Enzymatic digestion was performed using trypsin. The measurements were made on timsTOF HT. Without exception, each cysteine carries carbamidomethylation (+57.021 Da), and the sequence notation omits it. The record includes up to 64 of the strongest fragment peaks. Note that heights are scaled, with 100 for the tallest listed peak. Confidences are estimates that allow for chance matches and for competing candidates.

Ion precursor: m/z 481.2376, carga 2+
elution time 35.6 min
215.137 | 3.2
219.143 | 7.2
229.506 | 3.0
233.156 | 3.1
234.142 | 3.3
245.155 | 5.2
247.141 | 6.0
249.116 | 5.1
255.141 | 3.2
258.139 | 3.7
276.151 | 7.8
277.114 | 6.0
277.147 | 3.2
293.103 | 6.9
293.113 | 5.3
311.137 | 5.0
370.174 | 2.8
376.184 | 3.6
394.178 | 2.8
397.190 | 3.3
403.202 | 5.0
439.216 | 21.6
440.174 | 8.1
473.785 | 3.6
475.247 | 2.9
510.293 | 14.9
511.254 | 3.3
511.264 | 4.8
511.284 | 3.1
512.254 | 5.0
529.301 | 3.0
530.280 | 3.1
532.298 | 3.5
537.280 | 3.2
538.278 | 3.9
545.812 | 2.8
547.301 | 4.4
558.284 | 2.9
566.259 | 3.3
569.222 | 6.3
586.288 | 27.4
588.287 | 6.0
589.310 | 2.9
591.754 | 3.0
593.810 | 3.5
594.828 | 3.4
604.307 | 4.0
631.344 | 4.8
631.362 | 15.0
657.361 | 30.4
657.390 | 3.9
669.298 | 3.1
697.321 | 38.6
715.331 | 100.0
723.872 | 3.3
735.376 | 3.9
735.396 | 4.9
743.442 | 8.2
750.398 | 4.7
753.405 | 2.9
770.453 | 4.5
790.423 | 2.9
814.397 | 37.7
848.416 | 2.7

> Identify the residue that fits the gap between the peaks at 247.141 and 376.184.
Gap: 129.043 | Match: glutamate (E) | Residue mass: 129.043

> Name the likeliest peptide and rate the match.
FVEFYEK
Match confidence: 99%
Competing matches: none found

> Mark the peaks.
247.141 -> b2; 258.139 -> y2-H2O; 276.151 -> y2; 277.114 -> int EF; 293.113 -> int YE; 311.137 -> int FY; 376.184 -> b3; 439.216 -> y3; 569.222 -> int EFYE; 586.288 -> y4; 697.321 -> y5-H2O; 715.331 -> y5; 814.397 -> y6

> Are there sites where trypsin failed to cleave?
There are none.

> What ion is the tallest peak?
m/z 715.331 = y5; the last 5 residues (EFYEK), charge 1+.

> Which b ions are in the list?
b2 and b3.